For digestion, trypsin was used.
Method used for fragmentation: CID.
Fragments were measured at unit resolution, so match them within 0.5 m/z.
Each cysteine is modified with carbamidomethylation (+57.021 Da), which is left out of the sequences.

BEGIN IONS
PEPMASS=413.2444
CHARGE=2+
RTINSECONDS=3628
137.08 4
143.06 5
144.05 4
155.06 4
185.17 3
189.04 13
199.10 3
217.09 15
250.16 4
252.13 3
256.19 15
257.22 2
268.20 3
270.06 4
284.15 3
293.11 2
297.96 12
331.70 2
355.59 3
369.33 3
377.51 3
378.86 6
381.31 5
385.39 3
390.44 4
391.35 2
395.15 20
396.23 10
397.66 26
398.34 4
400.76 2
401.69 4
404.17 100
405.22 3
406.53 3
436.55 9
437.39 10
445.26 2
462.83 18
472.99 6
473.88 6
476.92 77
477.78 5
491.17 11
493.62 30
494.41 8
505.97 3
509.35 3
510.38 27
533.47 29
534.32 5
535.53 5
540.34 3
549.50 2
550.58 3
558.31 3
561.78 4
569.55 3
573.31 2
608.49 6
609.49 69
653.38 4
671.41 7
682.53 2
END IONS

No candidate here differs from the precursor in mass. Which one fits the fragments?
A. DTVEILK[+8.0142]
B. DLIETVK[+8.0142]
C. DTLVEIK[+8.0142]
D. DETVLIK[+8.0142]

It is A, DTVEILK[+8.0142].

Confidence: confident, 99%
Ion assignments: y2 at 268.20 | y3 at 381.31 | y4 at 510.38 | y5 at 609.49 | b2 at 217.09 | b4 at 445.26 | b5 at 558.31 | b6 at 671.41 | b2-H2O at 199.10 | b5-H2O at 540.34 | b6-H2O at 653.38 | a2 at 189.04 | prec-H2O 2+ at 404.17